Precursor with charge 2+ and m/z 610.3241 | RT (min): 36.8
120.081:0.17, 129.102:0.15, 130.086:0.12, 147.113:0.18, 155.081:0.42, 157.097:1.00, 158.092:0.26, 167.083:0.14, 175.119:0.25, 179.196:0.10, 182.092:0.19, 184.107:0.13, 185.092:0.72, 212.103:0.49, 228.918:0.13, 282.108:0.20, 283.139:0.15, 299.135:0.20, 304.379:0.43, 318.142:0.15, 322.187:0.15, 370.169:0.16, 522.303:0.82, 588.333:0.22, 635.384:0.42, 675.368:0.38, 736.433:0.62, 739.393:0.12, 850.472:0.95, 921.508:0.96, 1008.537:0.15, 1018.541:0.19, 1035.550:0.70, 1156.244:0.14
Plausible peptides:
#1 SPNANTISLFR 99%
Modifications: none
Chemical formula: C53H86N16O17
Error: -1.7 ppm
Intensity explained: 75%
Cleavages seen: 8 of 10
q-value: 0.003
Peptide ends: one end was not made by the enzyme
Peak identities: Imm-F = 120.081 | a2 = 157.097 | y1-NH3 = 158.092 | b2-H2O = 167.083 | y1 = 175.119 | int. PN-CO = 184.107 | b2 = 185.092 | int. PN = 212.103 | b3-NH3 = 282.108 | int. PNA = 283.139 | b3 = 299.135 | y2 = 322.187 | b4 = 370.169 | y4 = 522.303 | y5 = 635.384 | y6 = 736.433 | y7 = 850.472 | y8 = 921.508 | y9-NH3 = 1018.541 | y9 = 1035.550

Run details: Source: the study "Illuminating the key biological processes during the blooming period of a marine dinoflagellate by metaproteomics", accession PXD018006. Sample from Prorocentrum donghaiense. Sample conditions: material: cells (field phytoplankton); setting: coastal sea, dinoflagellate bloom area; extract: tryptic peptides, high-pH reversed-phase fraction. Proteins were digested with trypsin. Instrument: Q Exactive HF, HCD.